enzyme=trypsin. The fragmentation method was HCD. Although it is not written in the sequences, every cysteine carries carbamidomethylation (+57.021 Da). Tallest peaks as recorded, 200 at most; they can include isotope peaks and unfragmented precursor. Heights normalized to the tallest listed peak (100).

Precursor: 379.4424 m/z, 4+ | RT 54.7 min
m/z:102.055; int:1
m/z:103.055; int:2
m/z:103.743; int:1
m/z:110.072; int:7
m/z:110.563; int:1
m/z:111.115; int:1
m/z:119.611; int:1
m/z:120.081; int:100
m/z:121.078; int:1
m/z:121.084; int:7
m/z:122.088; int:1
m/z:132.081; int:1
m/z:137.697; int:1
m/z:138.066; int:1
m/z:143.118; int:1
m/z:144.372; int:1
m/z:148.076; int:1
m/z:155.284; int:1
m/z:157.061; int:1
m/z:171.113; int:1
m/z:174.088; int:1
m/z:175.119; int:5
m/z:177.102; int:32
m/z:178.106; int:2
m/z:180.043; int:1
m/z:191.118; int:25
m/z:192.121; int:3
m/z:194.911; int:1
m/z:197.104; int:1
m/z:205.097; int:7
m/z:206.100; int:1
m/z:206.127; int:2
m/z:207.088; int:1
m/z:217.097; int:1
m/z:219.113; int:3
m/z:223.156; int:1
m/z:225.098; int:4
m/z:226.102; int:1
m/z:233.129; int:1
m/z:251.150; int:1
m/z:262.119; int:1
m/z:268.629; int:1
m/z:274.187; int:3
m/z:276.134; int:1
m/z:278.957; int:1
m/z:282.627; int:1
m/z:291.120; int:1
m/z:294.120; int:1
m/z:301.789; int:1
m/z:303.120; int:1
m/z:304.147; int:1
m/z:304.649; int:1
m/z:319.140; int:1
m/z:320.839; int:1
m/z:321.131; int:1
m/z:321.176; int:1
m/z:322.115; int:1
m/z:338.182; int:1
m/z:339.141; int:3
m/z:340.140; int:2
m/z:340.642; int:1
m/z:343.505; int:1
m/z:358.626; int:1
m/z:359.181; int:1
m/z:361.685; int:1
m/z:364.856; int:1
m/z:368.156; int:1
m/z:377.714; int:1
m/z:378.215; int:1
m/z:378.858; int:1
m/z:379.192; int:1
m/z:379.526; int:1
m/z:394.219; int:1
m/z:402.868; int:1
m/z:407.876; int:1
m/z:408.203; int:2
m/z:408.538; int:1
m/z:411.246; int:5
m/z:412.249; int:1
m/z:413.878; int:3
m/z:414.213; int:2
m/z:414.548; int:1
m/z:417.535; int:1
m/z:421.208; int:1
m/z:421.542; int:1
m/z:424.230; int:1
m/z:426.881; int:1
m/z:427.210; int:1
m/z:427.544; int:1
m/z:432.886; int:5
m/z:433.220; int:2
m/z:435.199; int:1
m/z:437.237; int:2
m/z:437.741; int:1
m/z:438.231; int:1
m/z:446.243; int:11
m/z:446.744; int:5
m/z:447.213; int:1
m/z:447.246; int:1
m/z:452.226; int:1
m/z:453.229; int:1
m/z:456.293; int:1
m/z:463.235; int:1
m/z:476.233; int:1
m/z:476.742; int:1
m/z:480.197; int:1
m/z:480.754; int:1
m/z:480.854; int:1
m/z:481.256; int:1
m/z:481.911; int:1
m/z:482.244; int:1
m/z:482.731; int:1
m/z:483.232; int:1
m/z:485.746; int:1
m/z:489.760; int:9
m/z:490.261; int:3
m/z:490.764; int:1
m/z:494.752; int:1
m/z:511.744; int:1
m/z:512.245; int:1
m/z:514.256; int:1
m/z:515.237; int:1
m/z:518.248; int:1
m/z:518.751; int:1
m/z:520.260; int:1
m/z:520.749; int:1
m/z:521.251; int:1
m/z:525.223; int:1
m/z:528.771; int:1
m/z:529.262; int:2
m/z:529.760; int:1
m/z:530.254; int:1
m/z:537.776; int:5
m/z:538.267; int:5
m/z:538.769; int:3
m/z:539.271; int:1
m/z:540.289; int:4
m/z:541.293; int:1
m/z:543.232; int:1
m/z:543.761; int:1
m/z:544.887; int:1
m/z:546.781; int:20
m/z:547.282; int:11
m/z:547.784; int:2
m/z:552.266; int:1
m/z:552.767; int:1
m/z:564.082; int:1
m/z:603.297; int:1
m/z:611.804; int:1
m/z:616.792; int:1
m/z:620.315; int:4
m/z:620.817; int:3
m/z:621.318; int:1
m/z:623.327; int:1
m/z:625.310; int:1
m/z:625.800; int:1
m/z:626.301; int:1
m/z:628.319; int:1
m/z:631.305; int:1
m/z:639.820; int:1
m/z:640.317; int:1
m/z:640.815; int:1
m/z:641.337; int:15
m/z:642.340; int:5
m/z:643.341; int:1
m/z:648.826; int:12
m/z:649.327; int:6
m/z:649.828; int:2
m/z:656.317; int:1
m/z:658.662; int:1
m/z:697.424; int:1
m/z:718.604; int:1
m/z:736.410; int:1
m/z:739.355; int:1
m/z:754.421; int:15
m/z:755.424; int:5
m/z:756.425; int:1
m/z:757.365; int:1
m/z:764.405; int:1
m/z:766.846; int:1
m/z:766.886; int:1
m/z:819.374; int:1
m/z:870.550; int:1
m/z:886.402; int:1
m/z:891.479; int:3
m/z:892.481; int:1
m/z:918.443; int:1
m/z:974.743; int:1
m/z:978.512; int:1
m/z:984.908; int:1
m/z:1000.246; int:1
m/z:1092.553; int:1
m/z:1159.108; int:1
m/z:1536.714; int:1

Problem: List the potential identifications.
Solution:
1. AFGFNSHLTEHVR (99%)

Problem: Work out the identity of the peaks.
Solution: 120.08 -> immonium F; 177.10 -> int FG-CO; 191.12 -> a2; 546.78 -> y9²⁺; 641.34 -> y5; 754.42 -> y6; 648.83 -> y11²⁺; 547.28 -> y9²⁺ iso1; 446.24 -> y7²⁺; 489.76 -> y8²⁺; 121.08 -> immonium F iso1; 110.07 -> immonium H; 205.10 -> int FG; 649.33 -> y11²⁺ iso1; 175.12 -> y1; 538.27 -> y9-NH3²⁺; 432.89 -> y11³⁺; 755.42 -> y6 iso1; 411.25 -> y3; 537.78 -> y9-H2O²⁺; 642.34 -> y5 iso1; 446.74 -> y7²⁺ iso1; 540.29 -> y4; 225.10 -> int SH; 620.32 -> y10²⁺; 538.77 -> y9-NH3²⁺ iso1; 219.11 -> b2; 274.19 -> y2; 490.26 -> y8²⁺ iso1; 413.88 -> y10³⁺; 339.14 -> int NSH; 620.82 -> y10²⁺ iso1; 891.48 -> y7; 192.12 -> a2 iso1; 178.11 -> int FG-CO iso1; 547.78 -> y9²⁺ iso2; 414.21 -> y10³⁺ iso1; 433.22 -> y11³⁺ iso1; 649.83 -> y11²⁺ iso2; 206.13 -> y3²⁺; 437.24 -> y7-H2O²⁺; 480.75 -> y8-H2O²⁺; 251.15 -> int HL; 321.13 -> int NSH-H2O; 978.51 -> y8; 736.41 -> y6-H2O; 377.71 -> y6²⁺; 452.23 -> int NSHL; 892.48 -> y7 iso1; 223.16 -> int HL-CO; 611.80 -> y10-NH3²⁺; 412.25 -> y3 iso1; 541.29 -> y4 iso1; 621.32 -> y10²⁺ iso2; 364.86 -> y9³⁺; 262.12 -> int FN; 447.25 -> y7²⁺ iso2; 539.27 -> y9-NH3²⁺ iso2; 756.43 -> y6 iso2; 623.33 -> y5-H2O; 481.26 -> y8-H2O²⁺ iso1; 643.34 -> y5 iso2; 640.32 -> y11-NH3²⁺; 197.10 -> int SH-CO; 226.10 -> int SH iso1; 338.18 -> int SHL; 639.82 -> y11-H2O²⁺; 640.82 -> y11-NH3²⁺ iso1; 378.22 -> y6²⁺ iso1; 414.55 -> y10³⁺ iso2; 1092.55 -> y9; 206.10 -> int FG iso1; 319.14 -> int GFN; 394.22 -> y3-NH3; 482.24 -> y12³⁺ iso1; 481.91 -> y12³⁺; 437.74 -> y7-H2O²⁺ iso1; 276.13 -> b3; 102.06 -> immonium E; 122.09 -> immonium F iso2; 490.76 -> y8²⁺ iso2; 368.16 -> int TEH; 207.09 -> int SH-H2O; 453.23 -> int NSHL iso1; 361.69 -> y12⁴⁺